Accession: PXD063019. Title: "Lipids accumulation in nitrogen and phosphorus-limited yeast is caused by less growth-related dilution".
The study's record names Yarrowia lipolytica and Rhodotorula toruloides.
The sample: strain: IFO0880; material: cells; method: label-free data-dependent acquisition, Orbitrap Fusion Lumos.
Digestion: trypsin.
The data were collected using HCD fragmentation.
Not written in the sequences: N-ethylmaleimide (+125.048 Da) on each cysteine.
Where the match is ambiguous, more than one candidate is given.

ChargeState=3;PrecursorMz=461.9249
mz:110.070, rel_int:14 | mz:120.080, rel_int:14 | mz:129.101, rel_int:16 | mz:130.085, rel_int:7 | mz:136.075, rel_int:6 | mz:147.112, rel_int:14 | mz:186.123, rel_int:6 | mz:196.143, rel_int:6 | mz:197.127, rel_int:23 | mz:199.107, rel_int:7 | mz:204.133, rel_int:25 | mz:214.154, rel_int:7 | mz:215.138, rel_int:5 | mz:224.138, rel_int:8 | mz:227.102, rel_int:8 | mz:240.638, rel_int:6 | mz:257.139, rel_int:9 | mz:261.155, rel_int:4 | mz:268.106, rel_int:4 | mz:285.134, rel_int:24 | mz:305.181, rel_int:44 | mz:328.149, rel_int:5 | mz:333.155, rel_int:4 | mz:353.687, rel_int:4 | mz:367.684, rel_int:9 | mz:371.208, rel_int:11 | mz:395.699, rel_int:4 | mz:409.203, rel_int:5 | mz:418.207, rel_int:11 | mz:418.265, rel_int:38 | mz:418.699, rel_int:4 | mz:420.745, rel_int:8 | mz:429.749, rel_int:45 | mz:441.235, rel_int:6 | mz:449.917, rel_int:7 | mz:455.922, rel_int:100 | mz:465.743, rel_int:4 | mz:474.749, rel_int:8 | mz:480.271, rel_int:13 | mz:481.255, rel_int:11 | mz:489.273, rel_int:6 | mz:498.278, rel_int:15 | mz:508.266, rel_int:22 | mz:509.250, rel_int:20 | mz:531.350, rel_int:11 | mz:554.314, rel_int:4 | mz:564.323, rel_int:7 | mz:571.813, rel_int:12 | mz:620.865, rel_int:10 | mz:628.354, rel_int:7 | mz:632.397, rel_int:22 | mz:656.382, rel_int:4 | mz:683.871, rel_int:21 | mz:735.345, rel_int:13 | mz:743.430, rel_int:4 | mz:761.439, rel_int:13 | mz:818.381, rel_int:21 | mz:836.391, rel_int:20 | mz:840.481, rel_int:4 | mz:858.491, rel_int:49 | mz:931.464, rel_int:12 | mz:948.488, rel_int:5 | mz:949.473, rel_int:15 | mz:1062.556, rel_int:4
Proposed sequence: QLFHPETLITGK, almost certain
Elemental formula: C64H102N16O18
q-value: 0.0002
Observed mass: 1382.753 Da
Peak annotations: H immonium 110.070, F immonium 120.080, y(1)-H2O 129.101, y(1)-NH3 130.085, y(1) 147.112, y(2)-H2O 186.123, TL-H2O internal 197.127, PE-CO internal 199.107, y(2) 204.133, a(2) 214.154, TL internal 215.138, b(2)-H2O 224.138, PE internal 227.102, FH-CO internal 257.139, FH internal 285.134, y(3) 305.181, PET internal 328.149, b(6)-H2O²⁺ 367.684, b(3)-H2O 371.208, b(7)-H2O²⁺ 418.207, y(4) 418.265, b(7)-NH3²⁺ 418.699, y(8)-H2O²⁺ 420.745, y(8)²⁺ 429.749, PETL internal 441.235, precursor-H2O³⁺ 455.922, b(8)-H2O²⁺ 474.749, y(9)-H2O²⁺ 489.273, y(9)²⁺ 498.278, b(4)-H2O 508.266, b(4)-NH3 509.250, y(5) 531.350, PETLI internal 554.314, y(10)²⁺ 571.813, y(11)²⁺ 628.354, y(6) 632.397, b(6)-NH3 735.345, y(7)-H2O 743.430, y(7) 761.439, b(7)-NH3 836.391, y(8)-H2O 840.481, y(8) 858.491, b(8)-H2O 948.488, b(8)-NH3 949.473, b(9)-NH3 1062.556